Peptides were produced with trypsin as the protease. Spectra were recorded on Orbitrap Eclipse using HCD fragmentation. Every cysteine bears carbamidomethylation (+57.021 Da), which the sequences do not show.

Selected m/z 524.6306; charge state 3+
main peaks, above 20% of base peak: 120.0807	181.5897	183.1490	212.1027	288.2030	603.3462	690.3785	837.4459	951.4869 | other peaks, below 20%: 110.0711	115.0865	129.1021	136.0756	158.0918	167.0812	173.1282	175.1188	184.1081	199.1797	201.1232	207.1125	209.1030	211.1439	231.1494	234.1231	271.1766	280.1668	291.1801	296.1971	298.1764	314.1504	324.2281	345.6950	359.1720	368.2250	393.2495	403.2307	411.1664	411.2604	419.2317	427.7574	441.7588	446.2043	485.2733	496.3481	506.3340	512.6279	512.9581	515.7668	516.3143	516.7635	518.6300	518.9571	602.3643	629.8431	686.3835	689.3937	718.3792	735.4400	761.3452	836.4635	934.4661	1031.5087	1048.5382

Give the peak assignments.
m/z 175.1188: y(1)
m/z 288.2030: y(2)
m/z 403.2307: y(3)
m/z 516.3143: y(4)
m/z 603.3462: y(5)
m/z 690.3785: y(6)
m/z 345.6950: y(6)^2+
m/z 837.4459: y(7)
m/z 419.2317: y(7)^2+
m/z 951.4869: y(8)
m/z 1048.5382: y(9)
m/z 629.8431: y(11)^2+
m/z 686.3835: y(12)^2+
m/z 201.1232: b(2)
m/z 411.2604: b(4)
m/z 735.4400: b(7)
m/z 158.0918: y(1)-17
m/z 271.1766: y(2)-17
m/z 934.4661: y(8)-17
m/z 1031.5087: y(9)-17
m/z 515.7668: y(9)-18^2+
m/z 296.1971: b(3)-18
m/z 393.2495: b(4)-18
m/z 506.3340: b(5)-18
m/z 173.1282: a(2)
m/z 518.6300: p-18^3+
m/z 518.9571: p-17^3+
m/z 183.1490: int. LP-28
m/z 184.1081: int. PN-28
m/z 211.1439: int. LP
m/z 212.1027: int. PN
m/z 280.1668: int. SLP-18
m/z 298.1764: int. SLP
m/z 324.2281: int. LPL
m/z 359.1720: int. PNF
m/z 446.2043: int. PNFS
m/z 120.0807: Imm-F

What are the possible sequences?
ISLPLPNFSSLN[+0.9840]LR (confidence 0.99)

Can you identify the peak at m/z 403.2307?
The signal at m/z 403.2307 is annotated y(3): the last 3 residues (NLR), charge 1+.

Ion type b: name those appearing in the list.
b2, b4 and b7.

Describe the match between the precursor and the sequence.
The calculated m/z equals 524.6312; accordingly, the error equals -1.2 ppm.